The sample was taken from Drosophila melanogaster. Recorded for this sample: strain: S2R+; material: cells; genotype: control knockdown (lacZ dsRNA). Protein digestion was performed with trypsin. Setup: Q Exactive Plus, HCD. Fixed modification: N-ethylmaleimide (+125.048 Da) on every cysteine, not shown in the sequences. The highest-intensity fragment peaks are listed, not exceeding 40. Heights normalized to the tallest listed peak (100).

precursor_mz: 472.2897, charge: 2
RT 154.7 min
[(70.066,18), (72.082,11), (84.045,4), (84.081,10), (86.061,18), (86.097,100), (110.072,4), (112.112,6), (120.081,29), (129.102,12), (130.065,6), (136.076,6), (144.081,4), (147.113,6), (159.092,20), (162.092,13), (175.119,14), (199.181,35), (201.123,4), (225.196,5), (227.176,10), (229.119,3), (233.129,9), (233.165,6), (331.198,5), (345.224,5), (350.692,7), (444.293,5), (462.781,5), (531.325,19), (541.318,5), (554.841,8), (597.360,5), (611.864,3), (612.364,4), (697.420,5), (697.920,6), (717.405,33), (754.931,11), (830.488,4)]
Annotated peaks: 175.119 (y1 +R); 345.224 (y3 +GI); 444.293 (y4 +V); 531.325 (y5 +S); 717.405 (y6 +W); 830.488 (y7 +L); 227.176 (b2 +LL); 350.692 (y6-NH3(2+)); 199.181 (a2); 72.082 (Imm-V); 86.097 (Imm-L/I); 159.092 (Imm-W)
Peptide matches: {"LLWSVGIR": 0.99}
Mods: none; Elemental formula: C45H74N12O10; Mass error: -0.3 ppm; Matched intensity: 54%; Cleavages seen: 6 of 7; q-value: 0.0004; Precursor neutral mass: 942.565 Da; Residues the ladder does not order: G6-I7